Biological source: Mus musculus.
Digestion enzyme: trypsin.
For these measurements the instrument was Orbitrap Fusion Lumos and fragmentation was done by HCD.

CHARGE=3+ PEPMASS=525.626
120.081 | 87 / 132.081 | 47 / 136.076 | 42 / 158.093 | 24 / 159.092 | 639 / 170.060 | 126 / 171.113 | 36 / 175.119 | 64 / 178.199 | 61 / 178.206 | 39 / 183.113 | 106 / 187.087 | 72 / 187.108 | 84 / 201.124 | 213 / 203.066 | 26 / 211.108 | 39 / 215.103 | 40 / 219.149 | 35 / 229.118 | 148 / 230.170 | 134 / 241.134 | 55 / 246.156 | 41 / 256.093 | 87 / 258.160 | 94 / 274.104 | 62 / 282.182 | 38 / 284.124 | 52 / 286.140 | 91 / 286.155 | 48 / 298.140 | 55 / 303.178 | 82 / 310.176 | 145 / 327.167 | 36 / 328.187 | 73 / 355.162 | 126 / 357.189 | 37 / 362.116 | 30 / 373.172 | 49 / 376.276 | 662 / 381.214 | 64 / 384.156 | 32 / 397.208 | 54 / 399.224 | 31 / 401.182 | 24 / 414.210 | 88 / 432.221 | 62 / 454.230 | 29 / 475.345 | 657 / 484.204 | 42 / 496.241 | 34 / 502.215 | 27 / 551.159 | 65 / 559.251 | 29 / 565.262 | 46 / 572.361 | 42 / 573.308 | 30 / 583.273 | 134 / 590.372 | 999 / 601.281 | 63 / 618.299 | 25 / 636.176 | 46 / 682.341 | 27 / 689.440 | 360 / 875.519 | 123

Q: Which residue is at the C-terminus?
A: Lysine, symbol K.

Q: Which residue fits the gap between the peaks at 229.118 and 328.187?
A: The distance between the peaks is 99.069, which fits the residue mass of valine (V), 99.068.

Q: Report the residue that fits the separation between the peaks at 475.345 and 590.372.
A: Delta = 115.027; match: aspartate (D) (residue mass 115.027).

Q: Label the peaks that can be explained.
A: 159.092 immonium W | 171.113 internal-VA | 187.108 internal-SV | 201.124 a2 | 203.066 internal-DS | 211.108 b2-H2O | 215.103 internal-VD | 229.118 b2 | 230.170 tag ion | 256.093 internal-ADS-H2O | 258.160 internal-VW-CO | 274.104 internal-ADS | 286.140 internal-VAD | 286.155 internal-VW | 310.176 b3-H2O | 328.187 b3 | 373.172 internal-VADS | 376.276 y1 | 381.214 b4-H2O | 399.224 b4 | 401.182 internal-WVD | 475.345 y2 | 496.241 b5-H2O | 572.361 y3-H2O | 583.273 b6-H2O | 590.372 y3 | 601.281 b6 | 682.341 b7-H2O | 689.440 y4 | 875.519 y5

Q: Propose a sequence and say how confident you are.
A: EVVADSVWVDVK[TMT6plex] (99%)

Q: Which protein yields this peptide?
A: Complement C3 (C3, P01027), residues 545 to 556; it is shared, with other genes numbering 1.

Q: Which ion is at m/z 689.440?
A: The ion y4 accounts for m/z 689.440: the last 4 residues (VDVK), charge 1+.